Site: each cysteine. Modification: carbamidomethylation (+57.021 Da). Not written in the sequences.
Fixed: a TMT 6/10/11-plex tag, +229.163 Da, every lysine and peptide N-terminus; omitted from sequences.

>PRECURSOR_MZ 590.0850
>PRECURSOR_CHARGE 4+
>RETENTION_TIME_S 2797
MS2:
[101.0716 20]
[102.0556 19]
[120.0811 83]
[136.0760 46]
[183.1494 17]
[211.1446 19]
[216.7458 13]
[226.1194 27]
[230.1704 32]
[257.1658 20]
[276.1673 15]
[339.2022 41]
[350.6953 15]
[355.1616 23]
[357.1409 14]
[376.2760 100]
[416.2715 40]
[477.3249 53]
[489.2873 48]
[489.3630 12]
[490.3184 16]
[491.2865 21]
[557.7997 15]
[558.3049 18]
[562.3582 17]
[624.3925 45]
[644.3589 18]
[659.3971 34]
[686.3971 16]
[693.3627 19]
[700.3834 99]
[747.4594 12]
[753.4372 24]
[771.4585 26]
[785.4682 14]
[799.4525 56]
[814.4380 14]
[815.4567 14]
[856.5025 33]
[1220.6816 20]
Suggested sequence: TSAPGGVPLQPQELEFTK - strong, 90%
PTMs: only the fixed ones
Theoretical neutral mass: 2356.3044 Da
Precursor mass error: +2.7 ppm
Cleavages seen: 8 of 17
Organism: Rattus norvegicus
Precursor neutral mass: 2356.311 Da
Order not shown by the fragments: T1-A3, P4-G6, P8-Q10, P11-L14
What each peak is:
Imm-Q	101.0716
Imm-E	102.0556
Imm-F	120.0811
int. PL-28	183.1494
int. PL	211.1446
int. QP	226.1194
cleaved tag	230.1704
int. PLQ	339.2022
int. PQE	355.1616
y1	376.2760
y2	477.3249
b3	489.2873
y3	624.3925
b6	700.3834
y4	753.4372
a7	771.4585
b7	799.4525
y8	1220.6816

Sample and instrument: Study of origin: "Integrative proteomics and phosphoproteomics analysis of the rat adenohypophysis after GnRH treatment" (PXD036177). The biological source of the sample is Rattus norvegicus. Digestion of the proteins employed trypsin. The instrument was Q Exactive HF, and the fragmentation method was HCD.